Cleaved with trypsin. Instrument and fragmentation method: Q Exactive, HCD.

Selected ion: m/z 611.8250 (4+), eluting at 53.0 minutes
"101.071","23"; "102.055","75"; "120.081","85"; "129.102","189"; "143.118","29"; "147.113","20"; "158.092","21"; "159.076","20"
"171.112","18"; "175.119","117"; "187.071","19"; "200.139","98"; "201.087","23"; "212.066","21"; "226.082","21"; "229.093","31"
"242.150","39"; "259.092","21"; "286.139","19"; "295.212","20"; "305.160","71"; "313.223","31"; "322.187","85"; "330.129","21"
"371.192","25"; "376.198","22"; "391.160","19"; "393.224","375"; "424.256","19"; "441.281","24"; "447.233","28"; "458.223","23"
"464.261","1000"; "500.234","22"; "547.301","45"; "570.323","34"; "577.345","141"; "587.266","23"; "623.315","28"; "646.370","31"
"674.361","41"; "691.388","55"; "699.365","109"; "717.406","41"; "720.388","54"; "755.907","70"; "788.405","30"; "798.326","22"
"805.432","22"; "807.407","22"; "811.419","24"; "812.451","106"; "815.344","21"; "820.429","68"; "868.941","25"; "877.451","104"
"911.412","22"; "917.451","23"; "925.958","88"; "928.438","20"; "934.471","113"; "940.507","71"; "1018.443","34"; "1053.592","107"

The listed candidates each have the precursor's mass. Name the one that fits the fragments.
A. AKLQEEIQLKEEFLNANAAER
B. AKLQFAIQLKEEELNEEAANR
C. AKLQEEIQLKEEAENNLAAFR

Select C (AKLQEEIQLKEEAENNLAAFR).

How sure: 98%
Fragment annotation:
101.071,immonium Q
102.055,immonium E
120.081,immonium F
158.092,y1-NH3
175.119,y1
200.139,b2
201.087,internal EA
229.093,internal NN
242.150,internal LQ
259.092,internal EE
295.212,b3-H2O
305.160,y2-NH3
313.223,b3
322.187,y2
330.129,internal EEA
371.192,internal LQE
376.198,y3-NH3
393.224,y3
424.256,b4-NH3
441.281,b4
447.233,y4-NH3
458.223,internal KEEA
464.261,y4
500.234,internal LQEE
570.323,b5
577.345,y5
623.315,b16(3+)
674.361,y6-NH3
691.388,y6
699.365,b6
720.388,b12(2+)
755.907,b13(2+)
788.405,y7-NH3
805.432,y7
811.419,b14-H2O(2+)
812.451,b7
820.429,b14(2+)
868.941,b15-NH3(2+)
877.451,b15(2+)
917.451,y8-NH3
925.958,b16-NH3(2+)
934.471,y8
940.507,b8
1053.592,b9